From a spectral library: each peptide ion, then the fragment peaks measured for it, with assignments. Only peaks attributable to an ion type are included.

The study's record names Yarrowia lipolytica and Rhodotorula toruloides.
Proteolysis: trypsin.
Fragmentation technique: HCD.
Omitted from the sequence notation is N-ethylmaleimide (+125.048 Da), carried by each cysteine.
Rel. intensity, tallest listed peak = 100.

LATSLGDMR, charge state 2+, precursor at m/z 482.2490
    143.118|7% (internal-LG-CO)
    155.080|2% (internal-AT-H2O)
    157.133|44% (a2)
    161.091|6% (internal-TS-CO)
    171.075|8% (internal-TS-H2O)
    171.112|4% (internal-LG)
    173.092|5% (internal-AT)
    175.118|9% (y1)
    185.128|44% (b2)
    189.086|8% (internal-TS)
    286.175|7% (b3)
    306.159|67% (y2)
    355.197|5% (b4-H2O)
    381.184|9% (y7-H2O^2+)
    390.192|4% (y7^2+)
    416.703|23% (y8-H2O^2+)
    473.244|20% (prec-H2O^2+)
    478.207|41% (y4)
    591.292|34% (y5)
    640.329|4% (b7-H2O)
    678.324|47% (y6)
    761.360|4% (y7-H2O)
    779.371|100% (y7)
    832.397|11% (y8-H2O)
    850.408|33% (y8)
Confidence: very strong

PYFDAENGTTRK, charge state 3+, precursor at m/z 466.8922
    120.080|17% (imm(F))
    129.102|3% (y1-H2O)
    130.086|3% (y1-NH3)
    136.075|24% (imm(Y))
    147.113|3% (y1)
    159.076|4% (internal-GT)
    187.071|3% (internal-DA)
    201.087|5% (internal-AE)
    233.128|78% (a2)
    235.107|5% (internal-FD-CO)
    253.158|4% (y4^2+)
    261.123|35% (b2)
    263.103|16% (internal-FD)
    272.663|4% (y5-H2O^2+)
    281.669|10% (y5^2+)
    283.144|24% (internal-YF-CO)
    303.214|3% (y2)
    311.140|6% (internal-YF)
    329.685|4% (y6-H2O^2+)
    330.178|6% (y6-NH3^2+)
    334.140|8% (internal-FDA)
    338.691|21% (y6^2+)
    394.206|5% (y7-H2O^2+)
    394.700|3% (y7-NH3^2+)
    403.211|4% (y7^2+)
    404.262|19% (y3)
    408.192|8% (b3)
    426.166|11% (internal-YFD)
    429.725|4% (y8-H2O^2+)
    430.216|6% (y8-NH3^2+)
    438.731|27% (y8^2+)
    460.890|20% (prec-H2O^3+)
    461.218|18% (prec-NH3^3+)
    463.183|3% (internal-FDAE)
    487.238|4% (y9-H2O^2+)
    487.730|6% (y9-NH3^2+)
    496.244|22% (y9^2+)
    505.310|19% (y4)
    523.219|32% (b4)
    544.319|6% (y5-H2O)
    560.774|14% (y10-H2O^2+)
    561.265|21% (y10-NH3^2+)
    562.331|51% (y5)
    566.261|11% (a5)
    569.778|100% (y10^2+)
    576.242|3% (b5-H2O)
    594.256|29% (b5)
    642.306|15% (y11-H2O^2+)
    642.797|14% (y11-NH3^2+)
    651.310|86% (y11^2+)
    658.363|4% (y6-H2O)
    659.347|17% (y6-NH3)
    676.374|53% (y6)
    695.303|4% (a6)
    723.298|17% (b6)
    787.407|3% (y7-H2O)
    788.387|7% (y7-NH3)
    805.416|13% (y7)
    859.426|7% (y8-NH3)
    876.452|16% (y8)
    973.467|5% (y9-H2O)
    974.449|12% (y9-NH3)
    991.479|24% (y9)
    1138.541|3% (y10)
Confidence: very strong

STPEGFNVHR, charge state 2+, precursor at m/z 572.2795
    161.091|6% (a2)
    175.118|4% (y1)
    189.086|6% (b2)
    199.107|5% (internal-TP)
    227.101|8% (internal-PE)
    284.124|1% (internal-PEG)
    312.177|3% (y2)
    411.245|1% (y3)
    429.715|2% (y7^2+)
    469.236|3% (y8-H2O^2+)
    469.727|3% (y8-NH3^2+)
    478.240|100% (y8^2+)
    525.289|4% (y4)
    528.764|2% (y9^2+)
    563.275|4% (prec-H2O^2+)
    672.357|3% (y5)
    729.379|21% (y6)
    858.421|11% (y7)
    955.473|27% (y8)
Confidence: very strong

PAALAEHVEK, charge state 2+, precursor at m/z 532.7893
    110.071|5% (imm(H))
    129.102|6% (y1-H2O)
    130.086|5% (y1-NH3)
    141.102|53% (a2)
    147.113|10% (y1)
    169.097|62% (b2)
    229.119|3% (internal-VE)
    237.134|4% (internal-HV)
    240.134|60% (b3)
    256.166|2% (internal-AAL)
    258.145|12% (y2-H2O)
    267.107|2% (internal-EH)
    276.156|11% (y2)
    325.224|13% (a4)
    338.146|6% (internal-AEH)
    345.683|7% (b7^2+)
    353.219|13% (b4)
    357.213|2% (y3-H2O)
    366.178|4% (internal-EHV)
    375.225|9% (y3)
    385.209|4% (internal-ALAE)
    395.216|4% (b8^2+)
    396.259|3% (a5)
    413.227|4% (y7^2+)
    424.255|5% (b5)
    437.216|7% (internal-AEHV)
    448.746|9% (y8^2+)
    451.230|2% (internal-LAEH)
    459.738|7% (b9^2+)
    484.265|11% (y9^2+)
    494.275|4% (y4-H2O)
    512.284|20% (y4)
    523.784|6% (prec-H2O^2+)
    553.299|7% (b6)
    623.314|3% (y5-H2O)
    641.327|16% (y5)
    662.362|3% (a7)
    690.358|14% (b7)
    694.352|3% (y6-H2O)
    712.364|54% (y6)
    761.428|2% (a8)
    789.426|9% (b8)
    807.437|2% (y7-H2O)
    825.447|41% (y7)
    878.473|4% (y8-H2O)
    896.485|100% (y8)
    918.468|9% (b9)
    949.511|3% (y9-H2O)
    967.521|67% (y9)
Confidence: very strong